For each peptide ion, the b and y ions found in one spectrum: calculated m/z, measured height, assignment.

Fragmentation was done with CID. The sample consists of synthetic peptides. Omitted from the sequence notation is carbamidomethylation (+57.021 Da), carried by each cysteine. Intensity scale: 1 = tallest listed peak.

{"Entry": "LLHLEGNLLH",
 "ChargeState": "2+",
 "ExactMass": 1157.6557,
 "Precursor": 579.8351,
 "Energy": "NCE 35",
 "mz": [227.1754,269.1608,364.2343,398.2216,445.7584,466.7511,477.3184,496.2878,523.2931,553.3093,606.3610,663.3824,682.3519,777.4254,795.4359,890.5094,932.4948,1003.5935],
 "rel": [0.01,0.05,0.21,0.02,0.02,1.00,0.10,0.02,0.10,0.14,0.08,0.02,0.18,0.07,0.26,0.08,0.07,0.28],
 "ion": ["b2","y2","b3","y7²⁺","b8²⁺","y8²⁺","b4","y4","y9²⁺","y5","b5","b6","y6","b7","y7","b8","y8","b9"]}

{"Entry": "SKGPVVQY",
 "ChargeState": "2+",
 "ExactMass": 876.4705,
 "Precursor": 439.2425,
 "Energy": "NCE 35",
 "mz": [182.0812,216.1343,273.1557,284.6763,310.1397,348.7056,370.2085,409.2082,469.2769,508.2766,568.3453,605.3293,662.3508,696.4039],
 "rel": [0.49,0.24,0.02,0.02,0.33,0.28,0.01,0.25,0.32,0.01,0.56,0.04,0.47,1.00],
 "ion": ["y1","b2","b3","b6²⁺","y2","b7²⁺","b4","y3","b5","y4","b6","y5","y6","b7"]}

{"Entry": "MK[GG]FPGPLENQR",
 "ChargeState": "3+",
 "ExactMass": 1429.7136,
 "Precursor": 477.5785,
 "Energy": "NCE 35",
 "mz": [175.1190,261.1307,273.6352,303.1775,309.6570,338.1678,374.1856,378.7036,386.6942,407.2143,417.2205,443.2362,455.7407,507.7575,521.2541,529.2749,546.2631,564.7789,618.3068,628.8082,650.3439,659.3471,675.3283,756.3999,813.4213,885.4651],
 "rel": [0.02,0.02,0.02,0.07,0.01,0.07,0.12,1.00,0.61,0.03,0.40,0.84,0.14,0.24,0.13,0.47,0.97,0.06,0.02,0.05,0.18,0.33,0.61,0.07,0.01,0.04],
 "ion": ["y1","b3²⁺","y4²⁺","y2","b4²⁺","b5²⁺","b2","y6²⁺","b6²⁺","y7²⁺","y3","b7²⁺","y8²⁺","b8²⁺","b3","y9²⁺","y4","b9²⁺","b4","b10²⁺","y10²⁺","y5","b5","y6","y7","b7"]}